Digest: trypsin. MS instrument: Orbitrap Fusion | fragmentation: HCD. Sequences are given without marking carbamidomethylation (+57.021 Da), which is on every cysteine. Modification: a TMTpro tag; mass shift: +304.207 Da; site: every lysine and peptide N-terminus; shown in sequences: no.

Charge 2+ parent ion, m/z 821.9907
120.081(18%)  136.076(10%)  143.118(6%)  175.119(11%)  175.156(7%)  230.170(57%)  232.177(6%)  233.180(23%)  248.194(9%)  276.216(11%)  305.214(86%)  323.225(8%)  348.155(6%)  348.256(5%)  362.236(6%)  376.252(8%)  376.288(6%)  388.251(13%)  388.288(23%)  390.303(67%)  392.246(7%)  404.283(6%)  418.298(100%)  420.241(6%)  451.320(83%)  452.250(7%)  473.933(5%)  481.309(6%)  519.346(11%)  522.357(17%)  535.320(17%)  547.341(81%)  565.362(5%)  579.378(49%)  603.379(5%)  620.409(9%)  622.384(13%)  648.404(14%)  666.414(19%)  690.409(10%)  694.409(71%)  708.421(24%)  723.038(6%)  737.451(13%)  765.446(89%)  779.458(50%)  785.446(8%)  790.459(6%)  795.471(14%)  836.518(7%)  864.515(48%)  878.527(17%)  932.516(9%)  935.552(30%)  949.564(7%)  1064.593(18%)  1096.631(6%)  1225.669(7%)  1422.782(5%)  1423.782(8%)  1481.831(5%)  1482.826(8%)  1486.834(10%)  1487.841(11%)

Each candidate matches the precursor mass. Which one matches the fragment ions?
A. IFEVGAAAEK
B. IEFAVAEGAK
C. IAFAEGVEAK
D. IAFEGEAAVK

B.

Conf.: highly likely
Annotated peaks:
ion	m/z
F immonium	120.08
cleaved tag	305.21
int EFA	348.16
a1	390.30
b1	418.30
y1	451.32
a2	519.35
y2	522.36
b2	547.34
y3	579.38
a3	666.41
y4-H2O	690.41
b3	694.41
y4	708.42
a4	737.45
b4	765.45
y5	779.46
a5	836.52
b5	864.52
y6	878.53
b6	935.55
y7	949.56
b7	1064.59
y8	1096.63
y9	1225.67